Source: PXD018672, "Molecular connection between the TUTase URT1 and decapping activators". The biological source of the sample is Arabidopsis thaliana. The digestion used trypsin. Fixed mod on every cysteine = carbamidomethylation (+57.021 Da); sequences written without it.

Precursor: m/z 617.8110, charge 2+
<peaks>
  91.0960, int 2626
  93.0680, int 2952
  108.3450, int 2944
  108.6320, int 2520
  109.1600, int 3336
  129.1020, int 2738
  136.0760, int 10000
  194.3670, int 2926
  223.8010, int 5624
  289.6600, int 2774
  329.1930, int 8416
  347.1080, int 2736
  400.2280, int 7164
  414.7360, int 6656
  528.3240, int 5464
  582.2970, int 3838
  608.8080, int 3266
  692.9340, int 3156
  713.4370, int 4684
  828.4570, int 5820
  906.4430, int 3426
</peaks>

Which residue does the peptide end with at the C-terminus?
Arginine (R)

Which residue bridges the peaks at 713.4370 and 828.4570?
Spacing 115.0200 -> asparagine (N) with deamidation, residue mass 115.0269.

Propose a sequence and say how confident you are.
AGYDN[+0.9840]GKKAPGR 0.99

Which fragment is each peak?
329.1930: y3 +PGR, 400.2280: y4 +A, 528.3240: y5 +K, 713.4370: y7 +GK, 828.4570: y8 +N[+0.9840], 414.7360: y8++, 582.2970: y11++ +GYD, 906.4430: b9, 608.8080: precursor-H2O++, 136.0760: imm(Y)